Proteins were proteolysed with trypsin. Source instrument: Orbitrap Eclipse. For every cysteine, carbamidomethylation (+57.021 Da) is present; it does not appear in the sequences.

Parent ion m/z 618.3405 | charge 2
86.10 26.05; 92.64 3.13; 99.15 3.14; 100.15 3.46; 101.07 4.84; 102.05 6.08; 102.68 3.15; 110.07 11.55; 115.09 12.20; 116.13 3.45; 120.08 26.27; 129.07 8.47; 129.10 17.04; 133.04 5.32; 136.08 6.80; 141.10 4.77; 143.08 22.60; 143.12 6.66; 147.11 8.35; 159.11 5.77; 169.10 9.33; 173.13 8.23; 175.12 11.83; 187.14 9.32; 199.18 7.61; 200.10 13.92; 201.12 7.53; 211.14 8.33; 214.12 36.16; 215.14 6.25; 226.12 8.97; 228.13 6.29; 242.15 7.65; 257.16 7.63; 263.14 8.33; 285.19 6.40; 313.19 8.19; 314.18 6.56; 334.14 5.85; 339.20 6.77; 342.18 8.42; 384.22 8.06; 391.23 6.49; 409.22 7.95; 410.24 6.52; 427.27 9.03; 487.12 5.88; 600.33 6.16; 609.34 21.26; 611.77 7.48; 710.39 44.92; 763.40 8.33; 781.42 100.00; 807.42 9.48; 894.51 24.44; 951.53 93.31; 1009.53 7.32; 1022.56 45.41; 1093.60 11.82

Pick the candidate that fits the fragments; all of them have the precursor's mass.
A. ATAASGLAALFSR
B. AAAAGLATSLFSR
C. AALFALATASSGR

The answer is B. Counting the matched b and y ions gives 2 for A, 12 for B and 3 for C.

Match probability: 0.99
Fragment annotation: {"y(1) +R": 175.12, "y(3) +FS": 409.22, "y(5) +SL": 609.34, "y(6) +T": 710.39, "y(7) +A": 781.42, "y(8) +L": 894.51, "y(9) +G": 951.53, "y(10) +A": 1022.56, "y(11) +A": 1093.60, "b(2) +AA": 143.08, "b(3) +A": 214.12, "b(5) +AG": 342.18, "a(2)": 115.09, "a(5)": 314.18, "AG-CO internal": 101.07, "AG internal": 129.07, "SL-CO internal": 173.13, "AAG internal": 200.10, "SL internal": 201.12, "AGL internal": 242.15, "AAGL internal": 313.19, "imm L/I": 86.10, "imm F": 120.08}